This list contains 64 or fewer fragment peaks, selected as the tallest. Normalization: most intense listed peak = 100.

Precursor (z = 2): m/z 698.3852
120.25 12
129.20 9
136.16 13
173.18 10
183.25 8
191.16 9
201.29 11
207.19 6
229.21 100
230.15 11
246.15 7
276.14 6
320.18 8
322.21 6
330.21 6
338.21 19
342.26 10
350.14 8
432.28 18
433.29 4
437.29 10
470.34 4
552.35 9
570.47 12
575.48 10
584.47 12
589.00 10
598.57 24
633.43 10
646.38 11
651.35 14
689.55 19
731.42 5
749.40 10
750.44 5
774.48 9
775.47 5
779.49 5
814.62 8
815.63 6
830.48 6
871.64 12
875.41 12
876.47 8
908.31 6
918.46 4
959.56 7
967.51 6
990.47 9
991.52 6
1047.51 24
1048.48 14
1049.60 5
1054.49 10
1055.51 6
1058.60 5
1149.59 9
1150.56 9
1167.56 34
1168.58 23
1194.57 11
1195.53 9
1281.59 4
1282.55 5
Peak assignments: 120.25 -> imm F | 173.18 -> a2 | 183.25 -> b2-H2O | 229.21 -> y2 | 320.18 -> b3-H2O | 338.21 -> b3 | 342.26 -> y3 | 437.29 -> b4 | 470.34 -> y4 | 552.35 -> b5 | 584.47 -> b10++ | 598.57 -> y10++ | 651.35 -> b6 | 689.55 -> p-H2O++ | 779.49 -> b7 | 959.56 -> y8 | 1054.49 -> b9 | 1055.51 -> b9 13C | 1058.60 -> y9 | 1149.59 -> b10-H2O | 1150.56 -> b10-NH3 | 1167.56 -> b10 | 1168.58 -> b10 13C
First choice: EAHVDVKFQLPI - almost certain
Mods: none
Chemical formula: C65H102N16O18
Precursor error: +0.0 ppm
Intensity explained: 51%
Bonds covered: 9 of 11
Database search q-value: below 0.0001
Protein: Succinate--CoA ligase [ADP-forming] subunit beta, mitochondrial (Sucla2, Q9Z2I9)
Organism: Mus musculus
Measured neutral mass: 1394.756 Da
Residues the ladder does not order: E1-A2, P11-I12

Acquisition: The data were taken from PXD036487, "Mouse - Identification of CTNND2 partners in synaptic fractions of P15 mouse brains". Material from Mus musculus was analysed. Sample conditions: strain: Swiss; material: brain synaptic membrane fraction; time: postnatal day 15. The digesting enzyme was trypsin. Instrument: Orbitrap Fusion (fragmentation by HCD). Fragment masses are of low resolution, good to about 0.5 m/z.